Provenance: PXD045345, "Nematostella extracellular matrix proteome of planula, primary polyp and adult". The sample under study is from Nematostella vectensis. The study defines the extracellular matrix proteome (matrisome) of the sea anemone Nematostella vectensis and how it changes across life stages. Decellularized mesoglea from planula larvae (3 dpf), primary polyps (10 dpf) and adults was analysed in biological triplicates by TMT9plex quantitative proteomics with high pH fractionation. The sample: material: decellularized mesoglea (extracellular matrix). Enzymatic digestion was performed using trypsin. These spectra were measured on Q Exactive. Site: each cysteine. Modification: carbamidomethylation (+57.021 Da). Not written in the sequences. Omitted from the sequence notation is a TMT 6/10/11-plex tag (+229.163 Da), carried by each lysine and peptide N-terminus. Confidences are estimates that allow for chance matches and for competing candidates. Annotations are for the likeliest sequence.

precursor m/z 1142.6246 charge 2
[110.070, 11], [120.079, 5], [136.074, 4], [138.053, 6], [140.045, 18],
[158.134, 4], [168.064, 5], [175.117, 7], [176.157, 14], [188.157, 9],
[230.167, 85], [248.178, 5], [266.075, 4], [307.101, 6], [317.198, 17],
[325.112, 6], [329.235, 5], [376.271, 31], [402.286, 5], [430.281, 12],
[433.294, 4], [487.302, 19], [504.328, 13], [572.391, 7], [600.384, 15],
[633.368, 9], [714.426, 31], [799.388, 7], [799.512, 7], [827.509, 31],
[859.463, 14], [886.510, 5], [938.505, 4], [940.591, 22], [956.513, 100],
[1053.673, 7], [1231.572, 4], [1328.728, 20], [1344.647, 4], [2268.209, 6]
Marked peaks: y1 376.271, y2 504.328, y3 633.368, y5 859.463, y6 956.513, y8 1231.572, y9 1344.647, b1 317.198, b2 430.281, b3 487.302, b4 600.384, b5 714.426, b6 827.509, b7 940.591, b8 1053.673, b10 1328.728, y6-H2O 938.505, a2 402.286, a4 572.391, a6 799.512, whole tag 230.167
Top candidate: SLGLNLIICDPPEEQK [99%]
PTMs: only the fixed ones
Calculated monoisotopic mass: 2283.2550 Da
Precursor mass error: -8.9 ppm
Protein's organism: Nematostella vectensis
Measured neutral mass: 2283.235 Da